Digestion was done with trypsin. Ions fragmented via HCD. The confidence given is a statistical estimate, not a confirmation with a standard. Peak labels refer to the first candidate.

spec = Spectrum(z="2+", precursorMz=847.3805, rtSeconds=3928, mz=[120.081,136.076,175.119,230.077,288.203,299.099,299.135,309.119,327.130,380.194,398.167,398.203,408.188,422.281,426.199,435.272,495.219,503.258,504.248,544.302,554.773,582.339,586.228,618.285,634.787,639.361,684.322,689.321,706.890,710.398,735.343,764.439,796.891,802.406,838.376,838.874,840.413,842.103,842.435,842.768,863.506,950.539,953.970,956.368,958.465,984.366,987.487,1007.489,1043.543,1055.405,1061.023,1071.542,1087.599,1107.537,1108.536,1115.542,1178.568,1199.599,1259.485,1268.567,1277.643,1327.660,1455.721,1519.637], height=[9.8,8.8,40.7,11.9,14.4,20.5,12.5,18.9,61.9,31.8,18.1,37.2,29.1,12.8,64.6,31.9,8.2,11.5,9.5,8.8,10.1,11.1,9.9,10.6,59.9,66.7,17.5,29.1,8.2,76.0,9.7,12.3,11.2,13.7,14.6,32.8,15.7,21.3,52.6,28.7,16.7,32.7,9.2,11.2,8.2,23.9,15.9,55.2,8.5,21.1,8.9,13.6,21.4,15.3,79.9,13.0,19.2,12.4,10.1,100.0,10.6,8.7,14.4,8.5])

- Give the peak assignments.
  175.119 y1, 288.203 y2, 435.272 y3, 582.339 y4, 639.361 y5, 710.398 y6, 1007.489 y8, 504.248 y8^2, 1108.536 y9, 554.773 y9^2, 1268.567 y10, 634.787 y10^2, 684.322 y11^2, 327.130 b3, 426.199 b4, 586.228 b5, 984.366 b8, 1055.405 b9, 1259.485 b11, 1519.637 b13, 309.119 b3-H2O, 408.188 b4-H2O, 299.135 a3, 398.203 a4, 956.368 a8, 838.376 precursor-H2O^2, 838.874 precursor-NH3^2, 120.081 F immonium

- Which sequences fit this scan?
  (-17.03)-QNTVC(+57.02)TC(+57.02)HAGFFLR
ID confidence: confident

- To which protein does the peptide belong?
  Tumor necrosis factor receptor superfamily member 1A (TNFRSF1A, P19438), residues 162 to 175.

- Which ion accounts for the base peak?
  mz=1268.567; ion=y10; description=the last 10 residues (CTCHAGFFLR), charge 1+